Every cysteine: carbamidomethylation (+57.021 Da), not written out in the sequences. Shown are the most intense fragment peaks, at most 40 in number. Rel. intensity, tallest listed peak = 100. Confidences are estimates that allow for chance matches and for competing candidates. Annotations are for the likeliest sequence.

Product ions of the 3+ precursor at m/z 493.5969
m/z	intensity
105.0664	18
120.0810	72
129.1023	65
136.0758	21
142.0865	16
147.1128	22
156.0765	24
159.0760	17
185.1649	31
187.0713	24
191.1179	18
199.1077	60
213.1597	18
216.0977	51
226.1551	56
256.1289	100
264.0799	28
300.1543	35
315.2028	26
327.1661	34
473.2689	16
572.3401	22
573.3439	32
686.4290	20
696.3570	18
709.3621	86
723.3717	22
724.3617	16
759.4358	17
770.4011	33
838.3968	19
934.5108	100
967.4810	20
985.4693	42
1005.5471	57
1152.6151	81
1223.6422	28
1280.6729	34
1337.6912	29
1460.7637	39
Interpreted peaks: {"147.1128": "y1", "191.1179": "y3(2+)", "709.3621": "y7", "934.5108": "y9", "1005.5471": "y10", "1152.6151": "y11", "1223.6422": "y12", "1280.6729": "y13", "1337.6912": "y14", "142.0865": "b1", "199.1077": "b2", "256.1289": "b3", "327.1661": "b4", "129.1023": "y1-H2O", "226.1551": "PK internal", "120.0810": "F immonium"}
ID: [Formyl]-LGGAFAPKPSSGPHK [85%]
Modified residues: formylation on the N-terminus; Formula: C67H103N19O19; Cleavages seen: 9 of 14; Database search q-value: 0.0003; Precursor neutral mass: 1477.769 Da; Residues the ladder does not order: P7-K8, P9-G12, P13-H14

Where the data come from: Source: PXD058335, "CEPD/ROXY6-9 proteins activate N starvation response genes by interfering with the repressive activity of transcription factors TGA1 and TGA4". Organism: Arabidopsis thaliana. Sample details: strain: Col-0; material: root; treatment: biotin 150 µM, 1 h; extract: streptavidin pull-down of biotinylated proteins. Proteins were subjected to digestion with trypsin. Data acquired on Q Exactive HF. Note that fragments of known charge are reported as if singly charged.